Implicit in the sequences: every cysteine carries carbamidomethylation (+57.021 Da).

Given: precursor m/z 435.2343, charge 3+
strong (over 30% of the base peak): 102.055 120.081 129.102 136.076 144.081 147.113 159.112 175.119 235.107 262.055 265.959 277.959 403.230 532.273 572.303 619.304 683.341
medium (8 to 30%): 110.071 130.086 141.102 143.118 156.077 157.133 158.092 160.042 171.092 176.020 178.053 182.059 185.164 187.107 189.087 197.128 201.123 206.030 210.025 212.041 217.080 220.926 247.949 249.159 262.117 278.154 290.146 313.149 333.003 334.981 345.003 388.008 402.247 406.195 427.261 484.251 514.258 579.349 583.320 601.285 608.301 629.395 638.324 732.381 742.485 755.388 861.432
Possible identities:
* NSKIEISELN(deam)R (0.99)
Modified residues: deamidation on N10
Chemical formula: C54H94N16O21
Monoisotopic mass: 1302.6779 Da
Mass error: +2.4 ppm
Bond coverage: 7 of 10
Species: Homo sapiens
Order not fixed by the main ion series: N1-I4
Assignments:
mz,ion
619.304,y5
175.119,y1
403.230,y3
532.273,y4
572.303,b5
102.055,E immonium
514.258,y4-H2O
290.146,y2
158.092,y1-NH3
861.432,y7
313.149,b3-NH3
755.388,b7-NH3
732.381,y6

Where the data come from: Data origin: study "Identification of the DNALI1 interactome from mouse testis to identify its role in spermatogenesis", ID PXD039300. organism=Mus musculus. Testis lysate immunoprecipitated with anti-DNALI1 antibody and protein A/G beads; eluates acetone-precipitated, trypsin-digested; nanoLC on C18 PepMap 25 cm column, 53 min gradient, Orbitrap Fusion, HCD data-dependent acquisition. Experimental condition: material: testis; genotype: Dnali1 knockout; treatment: anti-DNALI1 immunoprecipitation; extract: anti-DNALI1 immunoprecipitate; method: Orbitrap Fusion HCD DDA. Protease for the digest: trypsin. Multiply charged fragments may be listed at their singly charged m/z, since the data were charge-deconvoluted.